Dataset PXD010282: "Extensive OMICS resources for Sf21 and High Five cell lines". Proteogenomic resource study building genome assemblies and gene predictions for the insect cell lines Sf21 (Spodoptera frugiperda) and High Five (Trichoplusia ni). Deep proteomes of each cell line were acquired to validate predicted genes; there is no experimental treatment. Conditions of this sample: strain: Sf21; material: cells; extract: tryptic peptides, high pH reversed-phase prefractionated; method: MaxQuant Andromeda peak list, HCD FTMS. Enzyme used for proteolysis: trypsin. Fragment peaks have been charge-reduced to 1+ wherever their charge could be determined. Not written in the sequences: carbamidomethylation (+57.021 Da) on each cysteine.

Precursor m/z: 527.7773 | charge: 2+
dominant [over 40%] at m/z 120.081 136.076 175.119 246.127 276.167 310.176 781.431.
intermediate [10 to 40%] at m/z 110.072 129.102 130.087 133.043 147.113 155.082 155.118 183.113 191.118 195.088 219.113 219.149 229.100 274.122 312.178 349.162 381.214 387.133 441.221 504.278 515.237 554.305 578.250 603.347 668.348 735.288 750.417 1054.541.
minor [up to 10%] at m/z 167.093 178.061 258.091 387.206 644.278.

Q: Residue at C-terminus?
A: The residue is arginine (R).

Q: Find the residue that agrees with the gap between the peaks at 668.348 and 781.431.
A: The residue mass of leucine or isoleucine (L/I) is 113.084, which matches the gap of 113.083.

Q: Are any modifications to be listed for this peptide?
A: The answer is no.

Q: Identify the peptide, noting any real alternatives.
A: CLLNIEHR
Assignment confidence: 0.99

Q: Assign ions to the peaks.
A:
y1 175.12
y2 312.18
y3 441.22
y4 554.31
y5 668.35
y6 781.43
b2 274.12
b3 387.21
a1 133.04
a2 246.13
precursor 1054.54
imm(H) 110.07